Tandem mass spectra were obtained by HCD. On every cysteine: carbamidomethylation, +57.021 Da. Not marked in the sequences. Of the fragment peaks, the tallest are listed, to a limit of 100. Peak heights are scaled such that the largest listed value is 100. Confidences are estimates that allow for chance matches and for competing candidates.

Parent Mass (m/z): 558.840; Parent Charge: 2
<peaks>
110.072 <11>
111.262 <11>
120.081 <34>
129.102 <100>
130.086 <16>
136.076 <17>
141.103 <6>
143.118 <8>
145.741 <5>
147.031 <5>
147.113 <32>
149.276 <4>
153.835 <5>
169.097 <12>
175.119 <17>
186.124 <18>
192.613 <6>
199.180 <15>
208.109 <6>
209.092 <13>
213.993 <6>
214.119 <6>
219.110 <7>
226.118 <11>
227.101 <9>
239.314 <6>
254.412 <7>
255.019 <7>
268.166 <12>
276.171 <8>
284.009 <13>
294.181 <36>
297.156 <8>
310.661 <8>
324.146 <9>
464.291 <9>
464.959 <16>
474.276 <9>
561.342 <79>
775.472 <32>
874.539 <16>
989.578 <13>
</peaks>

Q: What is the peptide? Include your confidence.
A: KNVTLPAVFK, confident, 99%

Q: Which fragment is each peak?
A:
129.10 y1-H2O
561.34 y5
294.18 y2
120.08 F immonium
147.11 y1
775.47 y7
130.09 y1-NH3
874.54 y8
268.17 int(PAV)
226.12 b2-NH3
464.29 y4
276.17 y2-H2O

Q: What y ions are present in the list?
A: y1, y2, y4, y5, y7 and y8.